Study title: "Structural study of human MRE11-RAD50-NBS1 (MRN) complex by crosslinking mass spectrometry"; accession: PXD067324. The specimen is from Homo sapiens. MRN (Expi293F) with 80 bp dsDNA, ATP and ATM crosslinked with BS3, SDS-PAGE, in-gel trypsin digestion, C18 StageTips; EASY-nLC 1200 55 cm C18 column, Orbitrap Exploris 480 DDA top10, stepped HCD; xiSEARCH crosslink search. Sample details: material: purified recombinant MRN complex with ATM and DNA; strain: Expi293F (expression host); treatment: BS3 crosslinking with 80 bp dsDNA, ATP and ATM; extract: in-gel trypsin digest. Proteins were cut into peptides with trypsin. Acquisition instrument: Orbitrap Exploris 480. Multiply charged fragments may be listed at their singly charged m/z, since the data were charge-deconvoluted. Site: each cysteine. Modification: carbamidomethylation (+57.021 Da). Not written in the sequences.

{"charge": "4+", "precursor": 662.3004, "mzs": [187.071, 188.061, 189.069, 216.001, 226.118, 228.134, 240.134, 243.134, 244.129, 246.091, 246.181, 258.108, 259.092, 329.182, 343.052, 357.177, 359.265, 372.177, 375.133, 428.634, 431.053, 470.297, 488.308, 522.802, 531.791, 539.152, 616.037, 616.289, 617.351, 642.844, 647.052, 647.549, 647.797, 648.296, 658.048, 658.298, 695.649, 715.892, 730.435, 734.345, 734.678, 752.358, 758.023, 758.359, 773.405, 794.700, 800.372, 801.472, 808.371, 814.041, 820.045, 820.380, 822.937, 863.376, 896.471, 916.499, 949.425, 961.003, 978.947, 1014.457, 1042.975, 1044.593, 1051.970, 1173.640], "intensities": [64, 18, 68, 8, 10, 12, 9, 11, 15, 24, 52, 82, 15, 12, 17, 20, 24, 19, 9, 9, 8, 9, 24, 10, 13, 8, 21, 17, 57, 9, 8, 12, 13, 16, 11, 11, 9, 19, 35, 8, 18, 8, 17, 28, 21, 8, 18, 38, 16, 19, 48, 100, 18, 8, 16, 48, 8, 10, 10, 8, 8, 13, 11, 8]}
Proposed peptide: GMGEAVQEFVDKEEKDAIEELVK and an iron(III) ion in place of three protons (+52.911 Da), position not fixed by the fragments, probability 90%
Protein: Double-strand break repair protein MRE11 (MRE11, P49959)
Location: 453-475
Observed mass: 2645.172 Da
Identified fragments:
internal-GE 187.071
b_2 189.069
internal-VQ 228.134
internal-IE 243.134
internal-DK 244.129
b_3 246.091
y_2 246.181
internal-GEA 258.108
internal-EE 259.092
internal-GEAV 357.177
y_3 359.265
internal-IEE 372.177
b_4 375.133
y_4-H2O 470.297
y_4 488.308
y_9²⁺ 522.802
y_5 617.351
y_11-H2O²⁺ 642.844
prec-NH3⁴⁺ 658.048
prec-NH3⁴⁺ 13C 658.298
y_12²⁺ 715.892
y_6 730.435
y_18³⁺ 734.345
y_18³⁺ 13C 734.678
y_19³⁺ 758.023
y_19³⁺ 13C 758.359
y_13²⁺ 773.405
y_7 801.472
y_21³⁺ 820.045
y_21³⁺ 13C 820.380
y_14²⁺ 822.937
y_15²⁺ 896.471
y_8 916.499
y_17-NH3²⁺ 1042.975
y_9 1044.593
y_10 1173.640